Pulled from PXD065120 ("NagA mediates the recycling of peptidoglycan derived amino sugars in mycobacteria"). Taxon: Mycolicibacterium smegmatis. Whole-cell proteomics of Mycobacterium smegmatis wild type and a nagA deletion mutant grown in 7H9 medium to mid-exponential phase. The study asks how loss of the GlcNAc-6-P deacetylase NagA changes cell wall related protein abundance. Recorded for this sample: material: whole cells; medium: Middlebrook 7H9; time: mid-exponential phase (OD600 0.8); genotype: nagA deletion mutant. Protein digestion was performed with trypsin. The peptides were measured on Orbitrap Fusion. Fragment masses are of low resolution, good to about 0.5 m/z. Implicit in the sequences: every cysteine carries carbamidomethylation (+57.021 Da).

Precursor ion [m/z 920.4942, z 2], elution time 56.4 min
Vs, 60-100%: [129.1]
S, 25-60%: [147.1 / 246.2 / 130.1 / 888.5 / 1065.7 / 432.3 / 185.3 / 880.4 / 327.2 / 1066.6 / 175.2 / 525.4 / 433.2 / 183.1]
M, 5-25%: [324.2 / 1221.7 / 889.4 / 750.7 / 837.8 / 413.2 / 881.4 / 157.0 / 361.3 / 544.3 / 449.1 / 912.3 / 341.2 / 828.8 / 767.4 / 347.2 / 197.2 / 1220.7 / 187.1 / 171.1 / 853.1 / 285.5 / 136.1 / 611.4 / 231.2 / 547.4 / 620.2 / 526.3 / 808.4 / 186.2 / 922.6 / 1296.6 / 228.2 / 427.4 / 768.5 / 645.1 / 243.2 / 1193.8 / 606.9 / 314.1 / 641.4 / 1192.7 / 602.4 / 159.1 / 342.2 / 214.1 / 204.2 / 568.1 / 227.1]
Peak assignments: 147.1 = y1 +K | 246.2 = y2 +V | 361.3 = y3 +D | 432.3 = y4 +A | 547.4 = y5 +D | 185.3 = b2 +LA | 525.4 = b5 +AIR | 1065.7 = b10 | 129.1 = y1-H2O | 228.2 = a3 or y2-H2O | 1066.6 = b10 isotope
First choice: LAAIRPSQIDLDDADVK (very strong, 99%)
Mods: none
Calculated mass: 1838.9738 Da
Mass error: +0.0 ppm
Bonds covered: 8 of 16
Source protein: Fatty acid synthase (MSMEI_4637, I7GCU8)
Residues: 1500-1516
Precursor neutral mass: 1838.974 Da
Residues whose order the peaks leave open: L1-A2, A3-R5, P6-D10, L11-D12